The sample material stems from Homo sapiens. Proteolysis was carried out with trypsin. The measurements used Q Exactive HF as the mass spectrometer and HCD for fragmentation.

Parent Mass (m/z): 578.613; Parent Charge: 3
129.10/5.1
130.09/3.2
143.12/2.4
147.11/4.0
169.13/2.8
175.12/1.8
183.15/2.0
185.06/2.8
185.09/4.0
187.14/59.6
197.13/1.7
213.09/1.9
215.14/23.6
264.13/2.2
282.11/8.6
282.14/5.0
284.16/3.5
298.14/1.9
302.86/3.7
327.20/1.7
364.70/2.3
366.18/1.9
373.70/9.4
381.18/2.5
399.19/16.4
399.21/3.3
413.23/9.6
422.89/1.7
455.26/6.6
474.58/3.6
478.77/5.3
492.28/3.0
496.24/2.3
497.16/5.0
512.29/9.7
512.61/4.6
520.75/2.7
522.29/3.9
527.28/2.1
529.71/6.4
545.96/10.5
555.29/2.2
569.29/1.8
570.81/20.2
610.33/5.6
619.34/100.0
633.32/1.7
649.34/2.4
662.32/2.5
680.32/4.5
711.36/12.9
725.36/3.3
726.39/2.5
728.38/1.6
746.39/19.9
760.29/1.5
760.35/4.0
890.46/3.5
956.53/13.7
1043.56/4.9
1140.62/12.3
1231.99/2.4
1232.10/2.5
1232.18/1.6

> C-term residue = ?
Lysine, written K.

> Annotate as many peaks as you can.
y(1) 147.11
y(4) 455.26
y(5) 512.29
y(6) 649.34
y(7) 746.39
y(7)^2+ 373.70
y(9) 956.53
y(9)^2+ 478.77
y(10) 1043.56
y(10)^2+ 522.29
y(11) 1140.62
y(11)^2+ 570.81
y(12)^2+ 619.34
y(14)^2+ 760.35
b(2) 215.14
b(4) 497.16
y(1)-H2O 129.10
y(1)-NH3 130.09
y(12)-H2O^2+ 610.33
y(14)-H3PO4^2+ 711.36
b(2)-H2O 197.13
b(3)-H3PO4 284.16
b(4)-H3PO4 399.19
b(5)-H3PO4 496.24
b(7)-H3PO4 680.32
b(7)-H2O 760.29
b(9)-H3PO4 890.46
a(2) 187.14
precursor-H3PO4^3+ 545.96
int(PS) 185.09
int(DP) 213.09
int(PPS-H2O) 264.13
int(PPS) 282.14
int(GPPN) 366.18
int(PPSPL) 492.28

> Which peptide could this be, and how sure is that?
1. TLS(ph)DPPSPLPHGPPNK (confidence 0.99)

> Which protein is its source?
Arf-GAP with SH3 domain, ANK repeat and PH domain-containing protein 1 (ASAP1, Q9ULH1), residues 837 to 852.